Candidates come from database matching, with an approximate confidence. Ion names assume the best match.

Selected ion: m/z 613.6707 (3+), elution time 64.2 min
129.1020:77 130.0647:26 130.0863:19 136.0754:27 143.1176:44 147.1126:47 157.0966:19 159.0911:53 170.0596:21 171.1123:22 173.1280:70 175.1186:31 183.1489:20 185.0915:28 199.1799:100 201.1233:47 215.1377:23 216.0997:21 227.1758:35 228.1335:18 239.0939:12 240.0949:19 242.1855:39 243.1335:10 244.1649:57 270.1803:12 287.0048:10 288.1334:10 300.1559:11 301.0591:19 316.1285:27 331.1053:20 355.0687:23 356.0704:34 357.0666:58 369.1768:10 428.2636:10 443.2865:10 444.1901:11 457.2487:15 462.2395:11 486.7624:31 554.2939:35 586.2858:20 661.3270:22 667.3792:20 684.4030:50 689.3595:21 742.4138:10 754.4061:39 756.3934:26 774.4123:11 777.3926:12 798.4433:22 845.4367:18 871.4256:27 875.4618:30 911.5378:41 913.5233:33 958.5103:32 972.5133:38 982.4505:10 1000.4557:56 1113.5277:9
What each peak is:
m/z 147.1126: y1+
m/z 244.1649: y2+
m/z 462.2395: y4+
m/z 689.3595: y6+
m/z 875.4618: y8+
m/z 972.5133: y9+
m/z 486.7624: y9++
m/z 201.1233: b2+
m/z 754.4061: b8+
m/z 129.1020: y1-H2O+
m/z 130.0863: y1-NH3+
m/z 173.1280: a2+
m/z 369.1768: int. PGVD
ID: SLKGPGVDLPSVNLSMPK (prob. 90%)
Modifications: none; Calculated monoisotopic mass: 1837.9972 Da; Precursor mass error: -3.7 ppm; Protein match: Neuroblast differentiation-associated protein AHNAK (AHNAK, Q09666); Protein positions: 5279-5296; Organism: Homo sapiens; Observed mass: 1837.990 Da; Order not fixed by the main ion series: S1-L2, K3-D8, S11-V12, N13-L14, S15-M16

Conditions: The material is from Homo sapiens. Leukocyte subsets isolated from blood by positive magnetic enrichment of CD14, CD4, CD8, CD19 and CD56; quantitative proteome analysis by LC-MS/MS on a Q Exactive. Sample details: clinical group: rheumatoid arthritis; material: CD14+ monocytes; treatment: tocilizumab; time: 4 months; method: LC-MS/MS Q Exactive. The method of fragmentation was HCD.